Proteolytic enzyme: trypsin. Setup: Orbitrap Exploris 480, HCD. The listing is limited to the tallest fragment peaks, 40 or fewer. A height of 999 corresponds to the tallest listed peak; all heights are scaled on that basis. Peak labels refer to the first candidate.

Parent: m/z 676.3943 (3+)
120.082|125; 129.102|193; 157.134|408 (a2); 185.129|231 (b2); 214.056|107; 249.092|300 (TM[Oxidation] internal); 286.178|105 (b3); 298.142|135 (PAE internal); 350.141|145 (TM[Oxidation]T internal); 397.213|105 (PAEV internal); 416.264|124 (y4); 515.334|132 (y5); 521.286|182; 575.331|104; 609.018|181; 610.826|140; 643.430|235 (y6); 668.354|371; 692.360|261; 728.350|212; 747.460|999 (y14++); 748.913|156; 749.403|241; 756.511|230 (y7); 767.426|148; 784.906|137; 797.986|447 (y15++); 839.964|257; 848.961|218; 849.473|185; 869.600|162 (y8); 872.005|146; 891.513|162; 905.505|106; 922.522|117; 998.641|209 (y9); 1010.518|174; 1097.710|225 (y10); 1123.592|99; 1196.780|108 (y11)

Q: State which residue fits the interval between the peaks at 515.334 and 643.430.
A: Between the peaks lies a gap of 128.096, matching lysine (K), for which the residue mass is 128.095.

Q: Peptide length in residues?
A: Its length is 19 residues.

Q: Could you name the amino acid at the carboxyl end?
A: R (arginine).

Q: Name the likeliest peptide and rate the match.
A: ALTM[Oxidation]TPAEVVEIIKVAGLR
Reliability: very strong, 99%

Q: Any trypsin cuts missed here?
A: 1: after K14.

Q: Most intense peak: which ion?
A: m/z 747.460 corresponds to y14++, i.e. the last 14 residues (PAEVVEIIKVAGLR), charge 2+.